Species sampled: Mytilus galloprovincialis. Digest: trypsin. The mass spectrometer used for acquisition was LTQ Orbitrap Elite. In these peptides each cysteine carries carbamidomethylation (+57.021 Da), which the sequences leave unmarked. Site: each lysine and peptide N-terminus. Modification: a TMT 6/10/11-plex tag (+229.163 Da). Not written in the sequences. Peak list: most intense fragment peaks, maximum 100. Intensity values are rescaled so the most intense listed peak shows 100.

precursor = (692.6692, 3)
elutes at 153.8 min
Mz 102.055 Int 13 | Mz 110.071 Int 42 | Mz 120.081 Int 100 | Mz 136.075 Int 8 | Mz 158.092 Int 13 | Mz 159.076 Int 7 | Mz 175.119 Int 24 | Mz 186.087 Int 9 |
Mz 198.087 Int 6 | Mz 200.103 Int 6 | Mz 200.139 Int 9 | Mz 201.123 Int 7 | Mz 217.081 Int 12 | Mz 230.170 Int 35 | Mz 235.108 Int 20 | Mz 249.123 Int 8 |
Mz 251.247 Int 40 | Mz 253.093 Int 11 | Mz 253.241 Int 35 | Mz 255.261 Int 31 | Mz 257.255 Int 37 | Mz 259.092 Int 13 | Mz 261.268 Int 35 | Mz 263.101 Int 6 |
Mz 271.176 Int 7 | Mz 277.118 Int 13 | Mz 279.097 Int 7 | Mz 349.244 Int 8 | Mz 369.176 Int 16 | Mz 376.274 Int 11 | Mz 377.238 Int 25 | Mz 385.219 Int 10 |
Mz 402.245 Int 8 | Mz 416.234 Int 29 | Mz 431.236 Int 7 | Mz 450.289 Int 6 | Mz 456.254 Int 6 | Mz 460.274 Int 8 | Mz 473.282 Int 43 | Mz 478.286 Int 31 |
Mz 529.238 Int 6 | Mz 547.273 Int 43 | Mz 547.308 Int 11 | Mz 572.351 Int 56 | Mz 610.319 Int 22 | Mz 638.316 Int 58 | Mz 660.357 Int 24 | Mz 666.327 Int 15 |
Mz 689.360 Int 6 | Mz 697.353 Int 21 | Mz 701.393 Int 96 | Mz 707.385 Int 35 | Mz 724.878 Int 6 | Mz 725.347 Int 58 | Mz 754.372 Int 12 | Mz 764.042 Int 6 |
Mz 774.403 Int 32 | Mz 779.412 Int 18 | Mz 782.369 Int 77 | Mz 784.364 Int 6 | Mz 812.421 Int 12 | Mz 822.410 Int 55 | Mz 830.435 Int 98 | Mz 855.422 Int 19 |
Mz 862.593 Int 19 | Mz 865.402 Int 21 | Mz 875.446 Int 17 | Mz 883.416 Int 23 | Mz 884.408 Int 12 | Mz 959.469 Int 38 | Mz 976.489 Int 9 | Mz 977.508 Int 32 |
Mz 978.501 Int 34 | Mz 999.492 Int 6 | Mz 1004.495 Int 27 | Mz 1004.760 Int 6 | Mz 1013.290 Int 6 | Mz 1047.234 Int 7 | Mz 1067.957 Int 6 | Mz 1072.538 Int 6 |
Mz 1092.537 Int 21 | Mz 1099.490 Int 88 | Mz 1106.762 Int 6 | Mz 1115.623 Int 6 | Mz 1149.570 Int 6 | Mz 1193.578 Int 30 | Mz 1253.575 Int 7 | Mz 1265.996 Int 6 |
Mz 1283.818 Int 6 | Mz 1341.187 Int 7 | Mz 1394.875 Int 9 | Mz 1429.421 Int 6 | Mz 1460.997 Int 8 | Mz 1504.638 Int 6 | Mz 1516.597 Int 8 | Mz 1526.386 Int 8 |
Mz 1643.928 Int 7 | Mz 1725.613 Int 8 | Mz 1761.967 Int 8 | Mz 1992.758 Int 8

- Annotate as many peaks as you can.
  {"175.12": "y1 +R", "402.25": "y3 +NL", "473.28": "y4 +A", "572.35": "y5 +V", "701.39": "y6 +E", "830.44": "y7 +E", "977.51": "y8 +F", "1092.54": "y9 +D", "1193.58": "y10 +T", "377.24": "b1 +F", "478.29": "b2 +T", "638.32": "b3 +C", "725.35": "b4 +S", "782.37": "b5 +G", "883.42": "b6 +T", "1099.49": "b8 +TD", "1504.64": "b11 +FEE", "158.09": "y1-NH3", "271.18": "y2-NH3", "385.22": "y3-NH3", "456.25": "y4-NH3", "812.42": "y7-H2O", "460.27": "b2-H2O", "865.40": "b6-H2O", "349.24": "a1", "450.29": "a2", "610.32": "a3", "697.35": "a4", "754.37": "a5", "855.42": "a6", "159.08": "int(GT)", "186.09": "int(AN)", "217.08": "int(TD)", "235.11": "int(DF-CO)", "249.12": "int(FE-CO)", "259.09": "int(EE)", "263.10": "int(DF)", "277.12": "int(FE)", "102.06": "immonium E", "120.08": "immonium F", "230.17": "whole tag"}

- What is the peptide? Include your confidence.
  1. FTCSGTTDFEEVANLR, 99%
Further peaks fit a co-eluting peptide: ADMINTELHDYLAQGR [z=3] - b2 416.23, y4 431.24, b3 547.27, b4 660.36, y6 707.39, b5 774.40, y7 822.41, b6 875.45, y8 959.47, b7 1004.50